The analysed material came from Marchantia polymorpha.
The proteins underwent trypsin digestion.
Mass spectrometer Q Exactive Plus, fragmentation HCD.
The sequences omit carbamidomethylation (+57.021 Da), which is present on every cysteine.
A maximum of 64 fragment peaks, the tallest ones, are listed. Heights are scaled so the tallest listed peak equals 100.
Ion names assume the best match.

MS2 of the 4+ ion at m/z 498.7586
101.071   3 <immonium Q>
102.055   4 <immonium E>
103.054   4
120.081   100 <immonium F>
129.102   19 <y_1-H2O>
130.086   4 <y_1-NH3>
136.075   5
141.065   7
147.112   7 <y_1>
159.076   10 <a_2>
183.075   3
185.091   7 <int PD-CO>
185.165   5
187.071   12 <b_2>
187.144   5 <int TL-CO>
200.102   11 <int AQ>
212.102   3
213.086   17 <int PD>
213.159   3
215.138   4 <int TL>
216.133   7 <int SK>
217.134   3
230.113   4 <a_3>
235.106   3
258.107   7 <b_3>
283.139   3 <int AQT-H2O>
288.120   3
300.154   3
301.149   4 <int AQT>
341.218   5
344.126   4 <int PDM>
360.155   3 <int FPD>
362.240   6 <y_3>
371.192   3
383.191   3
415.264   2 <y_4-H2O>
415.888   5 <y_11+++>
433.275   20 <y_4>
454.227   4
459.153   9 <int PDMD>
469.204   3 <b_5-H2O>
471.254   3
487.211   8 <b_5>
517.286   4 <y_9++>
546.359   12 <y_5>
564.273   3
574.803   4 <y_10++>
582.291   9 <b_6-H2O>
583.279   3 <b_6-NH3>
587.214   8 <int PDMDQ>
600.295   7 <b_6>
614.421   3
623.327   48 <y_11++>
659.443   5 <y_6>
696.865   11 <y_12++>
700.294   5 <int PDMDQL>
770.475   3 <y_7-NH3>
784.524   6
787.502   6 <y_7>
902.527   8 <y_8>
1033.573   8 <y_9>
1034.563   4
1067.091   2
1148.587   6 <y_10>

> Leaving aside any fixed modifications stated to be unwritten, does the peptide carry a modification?
No reportable modification.

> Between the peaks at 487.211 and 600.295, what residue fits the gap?
The gap amounts to 113.084; the matching residue is leucine or isoleucine (L/I) at residue mass 113.084.

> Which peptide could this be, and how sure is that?
GEAQTLFPDMDQLIASKK
Posterior probability: 99%

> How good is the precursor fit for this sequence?
From the calculated m/z, 498.7581, an error of +1.0 ppm follows.

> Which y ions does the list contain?
y1, y3, y4, y5, y6, y7, y8, y9, y10, y11 and y12.